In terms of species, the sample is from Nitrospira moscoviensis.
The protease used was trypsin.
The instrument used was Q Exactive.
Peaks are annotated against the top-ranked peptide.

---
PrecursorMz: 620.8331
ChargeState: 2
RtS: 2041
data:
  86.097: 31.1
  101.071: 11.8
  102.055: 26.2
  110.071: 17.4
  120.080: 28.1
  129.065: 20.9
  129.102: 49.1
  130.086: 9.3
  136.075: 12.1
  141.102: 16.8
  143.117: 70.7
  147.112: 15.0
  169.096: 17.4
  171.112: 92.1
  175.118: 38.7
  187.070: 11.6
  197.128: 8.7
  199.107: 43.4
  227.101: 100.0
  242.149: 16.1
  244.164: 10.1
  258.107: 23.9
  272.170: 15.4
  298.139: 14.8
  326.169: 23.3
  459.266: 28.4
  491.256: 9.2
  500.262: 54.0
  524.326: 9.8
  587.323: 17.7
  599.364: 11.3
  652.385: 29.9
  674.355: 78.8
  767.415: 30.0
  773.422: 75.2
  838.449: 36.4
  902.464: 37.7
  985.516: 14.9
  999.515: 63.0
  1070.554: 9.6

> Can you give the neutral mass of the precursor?
(m/z − 1.00728) × 2 = 1239.652 Da.

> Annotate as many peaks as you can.
- 175.118: y1
- 459.266: y5
- 587.323: y6
- 674.355: y7
- 773.422: y8
- 902.464: y9
- 999.515: y10
- 500.262: y10++
- 1070.554: y11
- 171.112: b2
- 242.149: b3
- 491.256: y10-H2O++
- 143.117: a2
- 141.102: internal AP-CO
- 169.096: internal AP
- 199.107: internal PE-CO
- 227.101: internal PE
- 298.139: internal APE
- 326.169: internal PEV
- 86.097: immonium L/I
- 101.071: immonium Q
- 102.055: immonium E

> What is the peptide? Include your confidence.
GIAPEVSQGAGVR
Confidence in the match: 0.99
Probable co-eluting peptide: AGEFADGAHVLR (2+), giving b2 129.065, b3 258.107, y4 524.326, y6 652.385, y7 767.415, y8 838.449, y9 985.516